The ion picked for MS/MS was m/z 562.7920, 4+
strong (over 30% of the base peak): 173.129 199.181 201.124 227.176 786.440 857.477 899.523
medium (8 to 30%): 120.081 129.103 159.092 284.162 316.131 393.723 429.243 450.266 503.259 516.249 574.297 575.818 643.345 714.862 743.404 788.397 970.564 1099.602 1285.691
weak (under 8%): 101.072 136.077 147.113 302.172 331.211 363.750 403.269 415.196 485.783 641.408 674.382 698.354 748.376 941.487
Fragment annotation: 120.081 (F immonium) | 136.077 (Y immonium) | 331.211 (y3) | 503.259 (y5) | 574.297 (y6) | 575.818 (b11^2+) | 714.862 (b13^2+) | 788.397 (b14^2+)
Ranked matches:
  AVDRSKGEPPLYDFVAGDGVR | 0.90
Modified residues: none
Formula: C99H154N28O32
Calculated mass: 2247.1284 Da
Precursor error: +4.7 ppm
Explained intensity: 14%
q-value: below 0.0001
Protein match: HTH domain of SpoOJ/ParA/ParB/RepB protein (DEACI_0271, A0A8S0Y1M2)
Residues: 170-190
Likely interfering peptide: TVTVWEIPEEVKQK (3+), giving 147.113 (y1) | 201.124 (b2) | 302.172 (b3) | 403.269 (y3) | 857.477 (y7) | 970.564 (y8) | 1099.602 (y9) | 1285.691 (y10)

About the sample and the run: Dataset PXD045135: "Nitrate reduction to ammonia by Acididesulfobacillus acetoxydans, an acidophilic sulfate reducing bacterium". organism=Acididesulfobacillus acetoxydans. Cells sonicated, proteins reduced, alkylated, captured by protein aggregation capture, trypsin digested, C8 cleanup; nanoLC EASY-nLC1000 C18 50 min gradient, Orbitrap Exploris 480 DDA, MaxQuant LFQ. Sample details: strain: DSM 29876; material: cells; medium: anoxic basal medium with glycerol and yeast extract; time: mid-exponential phase; treatment: sulfate as electron acceptor (20 mM sulfate). The digest was prepared with trypsin. Acquired on Orbitrap Exploris 480 with HCD.